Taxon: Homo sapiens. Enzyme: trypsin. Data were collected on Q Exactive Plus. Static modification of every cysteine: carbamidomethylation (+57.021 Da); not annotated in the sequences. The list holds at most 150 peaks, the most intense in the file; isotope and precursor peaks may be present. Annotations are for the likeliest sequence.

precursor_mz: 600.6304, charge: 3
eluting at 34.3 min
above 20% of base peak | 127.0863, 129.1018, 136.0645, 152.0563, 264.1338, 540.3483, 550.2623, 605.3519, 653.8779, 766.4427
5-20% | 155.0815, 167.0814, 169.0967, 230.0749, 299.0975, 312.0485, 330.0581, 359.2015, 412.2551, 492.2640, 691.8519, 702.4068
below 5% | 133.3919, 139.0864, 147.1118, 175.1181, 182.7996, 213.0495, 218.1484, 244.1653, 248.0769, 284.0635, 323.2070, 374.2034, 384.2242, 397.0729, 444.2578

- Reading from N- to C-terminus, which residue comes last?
  That is lysine (K).

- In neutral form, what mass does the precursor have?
  The m/z less the proton mass (1.00728), all multiplied by 3, is 1798.869 Da.

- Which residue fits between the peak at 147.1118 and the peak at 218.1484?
  The match is alanine (A): gap 71.0366, residue mass 71.0371.

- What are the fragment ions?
  y1 +K at 147.1118, y2 +A at 218.1484, y5 +PPK at 540.3483, y7 +PE at 766.4427, y11²⁺ at 605.3519, y12²⁺ +P at 653.8779, y13²⁺ +P at 702.4068, b2 +DN at 230.0749, b3 +S[Phospho] at 397.0729, y1-H2O at 129.1018, b2-NH3 at 213.0495, b3-H3PO4 at 299.0975, int. PPK at 323.2070, int. PAFK at 444.2578

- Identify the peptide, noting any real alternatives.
  DNS[Phospho]PPPAFKPEPPKAK
Conf.: 99%

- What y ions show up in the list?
  y1, y2, y5, y7, y11, y12 and y13.

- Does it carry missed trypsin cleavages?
  The chain stayed uncut after K14, which makes 1.